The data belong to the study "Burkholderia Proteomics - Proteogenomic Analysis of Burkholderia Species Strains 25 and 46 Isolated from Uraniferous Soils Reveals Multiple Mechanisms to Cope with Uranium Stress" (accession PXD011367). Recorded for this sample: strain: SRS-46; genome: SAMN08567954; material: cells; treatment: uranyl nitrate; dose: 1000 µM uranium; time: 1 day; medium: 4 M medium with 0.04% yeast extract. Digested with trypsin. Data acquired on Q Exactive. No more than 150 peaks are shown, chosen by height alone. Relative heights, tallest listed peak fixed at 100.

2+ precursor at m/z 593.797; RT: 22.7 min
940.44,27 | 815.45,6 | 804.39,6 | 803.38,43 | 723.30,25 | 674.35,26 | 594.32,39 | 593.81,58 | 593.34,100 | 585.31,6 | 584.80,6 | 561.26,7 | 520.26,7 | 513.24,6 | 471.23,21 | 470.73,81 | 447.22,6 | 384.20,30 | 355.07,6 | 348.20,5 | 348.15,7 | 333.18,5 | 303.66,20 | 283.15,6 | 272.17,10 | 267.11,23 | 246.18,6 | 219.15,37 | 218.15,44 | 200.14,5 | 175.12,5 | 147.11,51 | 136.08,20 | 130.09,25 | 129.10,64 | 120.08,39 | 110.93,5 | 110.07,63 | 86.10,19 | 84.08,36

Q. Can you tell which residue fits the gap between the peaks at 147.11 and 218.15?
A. The residue matching the gap of 71.04 is alanine (A), residue mass 71.04.

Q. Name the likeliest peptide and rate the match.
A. FVHELNNDAK [0.99]

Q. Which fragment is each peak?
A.
470.73	y(8)++
129.10	y(1)-H2O
110.07	Imm-H
147.11	y(1)
218.15	y(2)
803.38	y(7)
120.08	Imm-F
219.15	a(2)
84.08	Imm-K-NH3
384.20	b(3)
940.44	y(8)
674.35	y(6)
130.09	y(1)-NH3
267.11	internal HE
471.23	y(8)++ isotope
86.10	Imm-L/I
520.26	y(9)++
561.26	y(5)
804.39	y(7) isotope
447.22	y(4)
513.24	b(4)
200.14	y(2)-H2O
333.18	y(3)